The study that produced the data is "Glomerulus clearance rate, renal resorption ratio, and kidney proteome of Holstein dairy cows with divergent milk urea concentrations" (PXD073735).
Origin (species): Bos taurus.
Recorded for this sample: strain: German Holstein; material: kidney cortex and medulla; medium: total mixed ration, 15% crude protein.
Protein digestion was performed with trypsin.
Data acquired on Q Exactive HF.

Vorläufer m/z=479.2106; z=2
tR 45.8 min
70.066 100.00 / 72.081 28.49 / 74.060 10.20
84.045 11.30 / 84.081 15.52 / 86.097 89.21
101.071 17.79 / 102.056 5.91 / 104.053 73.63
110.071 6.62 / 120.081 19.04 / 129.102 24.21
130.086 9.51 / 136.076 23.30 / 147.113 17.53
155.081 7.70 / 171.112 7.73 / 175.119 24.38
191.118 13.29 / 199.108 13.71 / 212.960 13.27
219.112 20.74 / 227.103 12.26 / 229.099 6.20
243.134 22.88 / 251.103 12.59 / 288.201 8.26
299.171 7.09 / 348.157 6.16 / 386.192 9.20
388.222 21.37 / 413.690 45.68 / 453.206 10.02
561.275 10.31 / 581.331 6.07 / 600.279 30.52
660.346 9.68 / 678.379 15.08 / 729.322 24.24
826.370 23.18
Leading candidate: MPEFYN[Deamidated]R
Match probability: 98%
Chemical formula: C43H60N10O13S | Backbone bonds with an ion: 5 of 6 | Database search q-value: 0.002
Fragment annotation:
- 70.066: imm. P
- 104.053: imm. M
- 413.690: y6(2+)
- 600.279: y4
- 175.119: y1
- 729.322: y5
- 136.076: imm. Y
- 826.370: y6
- 120.081: imm. F
- 199.108: internal PE-CO
- 227.103: internal PE
- 84.045: imm. E-H2O
- 453.206: y3
- 229.099: b2
- 102.056: imm. E